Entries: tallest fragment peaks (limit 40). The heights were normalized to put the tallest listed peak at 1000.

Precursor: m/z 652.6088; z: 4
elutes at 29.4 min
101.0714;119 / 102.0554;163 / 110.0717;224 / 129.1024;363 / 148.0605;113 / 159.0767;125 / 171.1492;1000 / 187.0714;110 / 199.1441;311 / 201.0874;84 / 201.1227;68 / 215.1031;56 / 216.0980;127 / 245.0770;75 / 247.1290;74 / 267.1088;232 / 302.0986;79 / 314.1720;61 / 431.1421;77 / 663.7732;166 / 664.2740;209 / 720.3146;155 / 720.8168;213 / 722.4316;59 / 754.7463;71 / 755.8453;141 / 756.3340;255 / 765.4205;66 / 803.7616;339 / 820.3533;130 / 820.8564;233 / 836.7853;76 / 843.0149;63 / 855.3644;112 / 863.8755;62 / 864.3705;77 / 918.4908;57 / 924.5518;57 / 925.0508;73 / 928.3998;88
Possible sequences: {"VVDADEMYLKGKLVKKEGGKATVE": "90%"}
Intensity explained: 43%; Bond coverage: 9 of 23; Stretches of unproven order: A4-M7, L9-K10, G11-K15, K16-T22
Peak annotations: 102.0554: immonium E, 148.0605: y(1), 171.1492: a(2), 199.1441: b(2), 247.1290: y(2), 302.0986: internal DAD, 314.1720: b(3), 431.1421: internal DADE, 722.4316: y(14)²⁺, 765.4205: y(21)³⁺, 803.7616: y(22)³⁺, 836.7853: y(23)³⁺, 843.0149: y(16)²⁺, 918.4908: y(9), 924.5518: y(17)²⁺, 925.0508: y(17)²⁺+i

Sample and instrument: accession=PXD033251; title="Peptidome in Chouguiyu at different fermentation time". The analysed material came from Siniperca chuatsi. Recorded for this sample: material: fermented fish (Chouguiyu); treatment: spontaneous fermentation; time: 8 days fermentation; extract: peptide extract (0.01 M HCl, ethanol deproteinised). Protease: none. For these measurements the instrument was Q Exactive HF and fragmentation was done by HCD.